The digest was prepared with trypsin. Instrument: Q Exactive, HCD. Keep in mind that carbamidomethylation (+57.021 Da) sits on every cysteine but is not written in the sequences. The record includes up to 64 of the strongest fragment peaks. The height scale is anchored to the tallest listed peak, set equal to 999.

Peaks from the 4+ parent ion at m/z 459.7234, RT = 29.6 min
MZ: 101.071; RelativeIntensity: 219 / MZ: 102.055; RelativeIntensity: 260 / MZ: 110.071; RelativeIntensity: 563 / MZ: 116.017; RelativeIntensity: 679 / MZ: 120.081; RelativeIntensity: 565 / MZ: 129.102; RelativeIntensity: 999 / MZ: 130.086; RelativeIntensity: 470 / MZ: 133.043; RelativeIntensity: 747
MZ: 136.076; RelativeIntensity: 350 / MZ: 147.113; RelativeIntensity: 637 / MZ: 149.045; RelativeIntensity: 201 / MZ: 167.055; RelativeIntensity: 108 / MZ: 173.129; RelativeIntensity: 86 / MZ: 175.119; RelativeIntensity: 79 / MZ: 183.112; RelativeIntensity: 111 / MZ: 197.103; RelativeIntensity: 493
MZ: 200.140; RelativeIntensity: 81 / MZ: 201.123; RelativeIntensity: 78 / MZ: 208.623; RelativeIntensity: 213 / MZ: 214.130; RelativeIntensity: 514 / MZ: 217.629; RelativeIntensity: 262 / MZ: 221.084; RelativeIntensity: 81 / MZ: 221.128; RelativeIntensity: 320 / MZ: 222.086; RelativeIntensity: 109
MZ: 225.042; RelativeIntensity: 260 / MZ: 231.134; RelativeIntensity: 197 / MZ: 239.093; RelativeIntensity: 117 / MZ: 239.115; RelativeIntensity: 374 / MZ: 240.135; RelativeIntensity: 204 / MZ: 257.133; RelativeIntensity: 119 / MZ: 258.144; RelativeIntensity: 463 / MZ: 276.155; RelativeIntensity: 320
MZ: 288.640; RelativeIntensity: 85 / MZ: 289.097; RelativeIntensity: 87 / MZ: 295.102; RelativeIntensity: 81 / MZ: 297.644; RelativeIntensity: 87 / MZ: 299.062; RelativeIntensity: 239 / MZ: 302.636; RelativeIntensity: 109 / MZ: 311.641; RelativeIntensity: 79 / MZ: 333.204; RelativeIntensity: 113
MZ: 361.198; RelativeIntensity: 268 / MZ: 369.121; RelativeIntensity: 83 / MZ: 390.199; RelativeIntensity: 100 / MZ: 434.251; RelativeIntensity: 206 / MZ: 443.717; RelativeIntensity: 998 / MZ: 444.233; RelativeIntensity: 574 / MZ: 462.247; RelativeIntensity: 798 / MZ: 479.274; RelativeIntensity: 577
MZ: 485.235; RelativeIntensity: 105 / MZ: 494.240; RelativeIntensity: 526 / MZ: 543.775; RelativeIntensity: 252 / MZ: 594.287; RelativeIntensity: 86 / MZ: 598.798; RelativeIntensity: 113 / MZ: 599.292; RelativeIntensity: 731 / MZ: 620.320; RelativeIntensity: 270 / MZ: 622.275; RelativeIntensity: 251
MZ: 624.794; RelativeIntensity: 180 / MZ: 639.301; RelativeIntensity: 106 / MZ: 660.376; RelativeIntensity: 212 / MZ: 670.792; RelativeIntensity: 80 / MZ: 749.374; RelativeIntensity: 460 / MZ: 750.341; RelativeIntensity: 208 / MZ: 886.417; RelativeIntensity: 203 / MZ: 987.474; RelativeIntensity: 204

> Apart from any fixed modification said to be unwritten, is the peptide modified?
Nope.

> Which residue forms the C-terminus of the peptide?
It is lysine (K).

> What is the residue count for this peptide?
16 amino acid residues.

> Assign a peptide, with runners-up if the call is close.
GRFTCQVTHEGSTVEK (confidence 0.99)

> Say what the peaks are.
129.102,y1-H2O
443.717,y8^2
462.247,b4
133.043,immonium C(cam)
599.292,y11-NH3^2
147.113,y1
444.233,b4-H2O
120.081,immonium F
110.071,immonium H
494.240,y9^2
214.130,b2
197.103,b2-NH3
130.086,y1-NH3
258.144,y2-H2O
749.374,y7
239.115,int(TH)
276.155,y2
620.320,y6
361.198,b3
102.055,immonium E
543.775,y10^2
622.275,b5
101.071,immonium Q
750.341,b6
434.251,a4
987.474,y9
886.417,y8
333.204,a3
598.798,y11-H2O^2
183.112,int(VT-H2O)
302.636,b5-H2O^2
485.235,y9-H2O^2
289.097,int(CQ)
173.129,int(VT-CO)
311.641,b5^2
201.123,int(VT)

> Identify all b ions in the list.
b2, b3, b4, b5 and b6.

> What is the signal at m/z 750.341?
The ion observed at m/z 750.341 is b6. It represents the first 6 residues (GRFTCQ), charge 1+.

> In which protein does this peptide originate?
Ig-like domain-containing protein (A0ABI7XRD6), residues 83 to 98 (shared; other genes: 6).

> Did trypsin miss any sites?
1 in total, after R2.